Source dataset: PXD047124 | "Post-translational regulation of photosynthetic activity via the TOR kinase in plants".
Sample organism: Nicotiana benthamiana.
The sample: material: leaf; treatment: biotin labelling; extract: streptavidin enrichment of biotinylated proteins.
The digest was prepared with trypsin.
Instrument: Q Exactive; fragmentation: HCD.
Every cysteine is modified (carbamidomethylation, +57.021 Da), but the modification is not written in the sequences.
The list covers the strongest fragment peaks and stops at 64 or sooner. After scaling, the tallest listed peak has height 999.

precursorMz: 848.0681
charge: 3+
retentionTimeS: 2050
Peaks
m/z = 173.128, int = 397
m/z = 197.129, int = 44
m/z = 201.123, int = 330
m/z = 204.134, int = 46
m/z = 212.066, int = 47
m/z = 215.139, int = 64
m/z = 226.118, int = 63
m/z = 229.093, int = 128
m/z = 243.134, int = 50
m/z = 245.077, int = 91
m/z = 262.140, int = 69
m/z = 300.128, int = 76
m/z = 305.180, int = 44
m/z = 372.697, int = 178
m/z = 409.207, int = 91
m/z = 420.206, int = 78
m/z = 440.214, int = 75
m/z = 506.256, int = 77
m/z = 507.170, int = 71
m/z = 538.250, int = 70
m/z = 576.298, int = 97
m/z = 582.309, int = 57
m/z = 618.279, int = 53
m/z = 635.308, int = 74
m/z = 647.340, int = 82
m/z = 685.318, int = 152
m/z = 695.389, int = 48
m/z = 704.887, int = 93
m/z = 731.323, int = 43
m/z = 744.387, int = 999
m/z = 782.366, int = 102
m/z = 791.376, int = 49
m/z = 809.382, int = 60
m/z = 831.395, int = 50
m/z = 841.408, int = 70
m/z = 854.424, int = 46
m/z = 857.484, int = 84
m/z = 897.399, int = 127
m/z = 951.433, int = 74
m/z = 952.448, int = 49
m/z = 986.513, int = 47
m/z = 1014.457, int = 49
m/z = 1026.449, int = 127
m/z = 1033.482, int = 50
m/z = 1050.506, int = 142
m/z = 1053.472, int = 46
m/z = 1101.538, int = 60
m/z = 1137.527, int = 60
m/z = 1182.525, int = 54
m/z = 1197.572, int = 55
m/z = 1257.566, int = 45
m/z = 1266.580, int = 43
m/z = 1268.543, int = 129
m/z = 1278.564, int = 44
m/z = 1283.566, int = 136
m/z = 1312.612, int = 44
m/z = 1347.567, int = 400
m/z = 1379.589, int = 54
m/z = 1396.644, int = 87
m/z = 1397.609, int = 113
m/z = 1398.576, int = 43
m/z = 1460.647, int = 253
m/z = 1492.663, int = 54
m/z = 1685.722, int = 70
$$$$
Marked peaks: 305.18: y3+ +ASK, 420.21: y4+ +D, 576.30: y6+ +GV, 647.34: y7+ +A, 744.39: y8+ +P, 372.70: y8++, 986.51: y10+ +EI, 1101.54: y11+ +D, 1492.66: y14+ +FDE, 229.09: b2+ +NN, 300.13: b3+ +A, 951.43: b9+, 1050.51: b10+ +V, 1197.57: b11+ +F, 1312.61: b12+ +D, 1685.72: b15+ +EDE, 212.07: b2-NH3+, 1033.48: b10-NH3+, 1053.47: b20-NH3++, 226.12: internal PAG, 440.21: internal PAGVD, 507.17: internal FDED
Possible sequences:
#1 NNAGFPHNVVFDEDEIPAGVDASK, probability 99%
Modified residues: none
Elemental formula: C111H164N30O39
Calculated mass: 2541.1772 Da
Share of listed intensity explained: 38%
Backbone bonds with an ion: 14 of 23
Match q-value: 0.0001
Stretches of unproven order: G4-V9, G19-V20, A22-K24